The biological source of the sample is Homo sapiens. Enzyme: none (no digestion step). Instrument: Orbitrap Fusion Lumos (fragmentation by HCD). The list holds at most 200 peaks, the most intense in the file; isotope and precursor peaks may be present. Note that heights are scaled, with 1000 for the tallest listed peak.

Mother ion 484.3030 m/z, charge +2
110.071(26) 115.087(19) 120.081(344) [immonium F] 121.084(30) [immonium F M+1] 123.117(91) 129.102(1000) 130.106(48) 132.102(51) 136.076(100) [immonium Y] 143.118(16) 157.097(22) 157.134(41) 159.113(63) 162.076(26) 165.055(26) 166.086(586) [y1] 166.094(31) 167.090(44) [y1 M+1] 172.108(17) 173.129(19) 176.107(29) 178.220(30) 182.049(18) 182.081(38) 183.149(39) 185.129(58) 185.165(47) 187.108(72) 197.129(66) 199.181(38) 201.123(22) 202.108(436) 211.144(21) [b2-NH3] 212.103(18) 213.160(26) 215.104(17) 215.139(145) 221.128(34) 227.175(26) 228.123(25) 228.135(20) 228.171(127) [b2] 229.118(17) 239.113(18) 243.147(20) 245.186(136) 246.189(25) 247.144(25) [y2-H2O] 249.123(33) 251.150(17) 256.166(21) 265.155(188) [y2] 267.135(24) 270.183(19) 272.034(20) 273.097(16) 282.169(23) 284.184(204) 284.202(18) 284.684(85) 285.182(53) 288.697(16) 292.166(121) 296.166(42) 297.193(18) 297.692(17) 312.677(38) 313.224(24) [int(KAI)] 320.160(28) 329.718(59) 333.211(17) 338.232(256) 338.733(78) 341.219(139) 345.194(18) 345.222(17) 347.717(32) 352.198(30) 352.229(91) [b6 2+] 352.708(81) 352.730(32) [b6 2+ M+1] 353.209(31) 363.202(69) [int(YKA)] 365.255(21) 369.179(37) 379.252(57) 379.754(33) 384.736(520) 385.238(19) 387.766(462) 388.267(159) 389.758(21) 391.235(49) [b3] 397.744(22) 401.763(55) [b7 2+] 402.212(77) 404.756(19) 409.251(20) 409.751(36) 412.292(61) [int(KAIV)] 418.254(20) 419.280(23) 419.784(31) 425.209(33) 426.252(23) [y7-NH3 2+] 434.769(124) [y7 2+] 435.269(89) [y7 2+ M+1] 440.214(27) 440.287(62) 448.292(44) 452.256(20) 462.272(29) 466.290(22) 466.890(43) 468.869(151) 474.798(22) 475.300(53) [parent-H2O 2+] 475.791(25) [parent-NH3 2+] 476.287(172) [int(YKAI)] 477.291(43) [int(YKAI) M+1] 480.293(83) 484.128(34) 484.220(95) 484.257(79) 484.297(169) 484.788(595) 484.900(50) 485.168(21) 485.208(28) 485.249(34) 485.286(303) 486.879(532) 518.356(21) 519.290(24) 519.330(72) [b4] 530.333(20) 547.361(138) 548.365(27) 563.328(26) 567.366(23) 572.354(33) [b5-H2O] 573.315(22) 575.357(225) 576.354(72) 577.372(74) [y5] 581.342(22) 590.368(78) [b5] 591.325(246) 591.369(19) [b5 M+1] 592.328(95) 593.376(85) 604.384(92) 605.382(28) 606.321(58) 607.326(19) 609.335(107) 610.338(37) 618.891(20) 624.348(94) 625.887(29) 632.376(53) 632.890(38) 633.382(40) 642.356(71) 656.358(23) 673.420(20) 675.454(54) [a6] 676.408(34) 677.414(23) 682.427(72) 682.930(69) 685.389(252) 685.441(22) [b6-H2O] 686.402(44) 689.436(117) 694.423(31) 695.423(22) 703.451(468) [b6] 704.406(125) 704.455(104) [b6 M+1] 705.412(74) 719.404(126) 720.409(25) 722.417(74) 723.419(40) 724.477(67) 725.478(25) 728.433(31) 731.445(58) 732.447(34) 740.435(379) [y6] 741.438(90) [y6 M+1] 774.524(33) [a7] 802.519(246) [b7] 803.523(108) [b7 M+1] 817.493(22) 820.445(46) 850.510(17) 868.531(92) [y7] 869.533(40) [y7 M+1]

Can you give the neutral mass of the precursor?
In daltons, 966.591, from (m/z − 1.00728) × 2.

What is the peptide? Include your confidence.
* VKYKAIVF	99%

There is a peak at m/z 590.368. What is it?
Ion: b5. m/z: 590.368. Corresponds to the first 5 residues (VKYKA), charge 1+.